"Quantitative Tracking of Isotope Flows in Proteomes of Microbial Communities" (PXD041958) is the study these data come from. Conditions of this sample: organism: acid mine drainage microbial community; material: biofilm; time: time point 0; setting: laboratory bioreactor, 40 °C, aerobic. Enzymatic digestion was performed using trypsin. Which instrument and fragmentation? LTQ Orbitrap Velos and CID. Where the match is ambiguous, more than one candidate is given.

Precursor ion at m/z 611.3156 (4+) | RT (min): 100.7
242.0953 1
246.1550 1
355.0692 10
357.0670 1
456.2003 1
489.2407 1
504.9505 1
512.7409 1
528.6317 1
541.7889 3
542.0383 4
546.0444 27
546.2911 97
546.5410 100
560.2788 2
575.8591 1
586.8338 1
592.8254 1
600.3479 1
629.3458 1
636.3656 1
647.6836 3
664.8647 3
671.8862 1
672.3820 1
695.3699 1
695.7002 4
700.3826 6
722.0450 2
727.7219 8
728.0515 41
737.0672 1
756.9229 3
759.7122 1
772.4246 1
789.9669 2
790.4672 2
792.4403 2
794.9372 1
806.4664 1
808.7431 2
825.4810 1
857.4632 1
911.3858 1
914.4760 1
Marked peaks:
* 629.3458 = y10++
* 664.8647 = y11++ +A
* 700.3826 = y12++ +A
* 756.9229 = y13++ +L
* 504.9505 = y13+++
* 792.4403 = y14++ +A
* 528.6317 = y14+++
* 914.4760 = y16++ +DQ(+0.98)
* 647.6836 = y17+++ +L
* 695.7002 = y19+++ +GS
* 728.0515 = y20+++ +P
* 546.2911 = y20++++
* 242.0953 = b2-H2O+
* 911.3858 = b9-H2O+
* 546.5410 = y20++++ M+1
Best candidate: QMPGSLDQ(+0.98)ALAALEKDHDFLLK with an M+1 precursor - 85%; else none of these - 15%
Modifications: deamidation on Q8; Calculated monoisotopic mass: 2440.2308 Da; Explained intensity: 76%; Backbone bonds with an ion: 9 of 21; Measured neutral mass: 2441.233 Da (M+1 peak); Order not shown by the fragments: Q1-M2, G4-S5, D7-Q8, L13-K22